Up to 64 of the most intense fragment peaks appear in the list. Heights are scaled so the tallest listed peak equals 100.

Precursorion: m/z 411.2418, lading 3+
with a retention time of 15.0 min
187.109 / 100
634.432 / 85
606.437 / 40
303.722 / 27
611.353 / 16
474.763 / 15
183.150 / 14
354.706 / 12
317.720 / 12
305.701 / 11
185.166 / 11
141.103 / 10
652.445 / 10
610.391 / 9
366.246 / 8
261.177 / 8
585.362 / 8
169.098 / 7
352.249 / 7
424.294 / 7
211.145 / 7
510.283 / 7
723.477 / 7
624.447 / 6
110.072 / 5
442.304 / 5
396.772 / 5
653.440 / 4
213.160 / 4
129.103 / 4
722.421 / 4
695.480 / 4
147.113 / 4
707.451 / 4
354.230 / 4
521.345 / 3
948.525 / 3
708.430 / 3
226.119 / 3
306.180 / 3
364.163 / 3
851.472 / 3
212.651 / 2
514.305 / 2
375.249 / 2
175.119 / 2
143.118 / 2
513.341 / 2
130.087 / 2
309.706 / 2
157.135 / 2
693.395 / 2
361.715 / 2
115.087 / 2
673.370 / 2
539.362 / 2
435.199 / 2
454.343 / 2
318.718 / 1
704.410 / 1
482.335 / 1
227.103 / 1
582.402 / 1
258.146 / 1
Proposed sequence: VLAPEHPLVEK
Match confidence: very likely
Modifications: none; Precursor mass error: +5.1 ppm; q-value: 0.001; From protein: Leucine--tRNA ligase (leuS, A0A1M6FH36); Observed mass: 1230.704 Da; Cleavage: one end was not made by the enzyme; Order not shown by the fragments: V1-L2, P7-E10
Annotation:
- H immonium, 110.072
- y1-H2O, 129.103
- y1-NH3, 130.087
- y1, 147.113
- a2, 185.166
- b2, 213.160
- y2-H2O, 258.146
- y6++, 361.715
- y8++, 474.763
- y5, 585.362
- y6-H2O, 704.410
- y6, 722.421
- y7, 851.472
- y8, 948.525

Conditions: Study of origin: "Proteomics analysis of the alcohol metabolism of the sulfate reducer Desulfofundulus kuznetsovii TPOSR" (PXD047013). Species: Desulfofundulus sp. TPOSR. The sample: strain: TPOSR (DSM 110707); genome: GCF_011393055.1; material: cells; treatment: methanol (20 mM) as electron donor; time: mid-exponential phase. Cleavage enzyme: trypsin. Spectra were acquired by HCD fragmentation; the instrument was Orbitrap Exploris 480.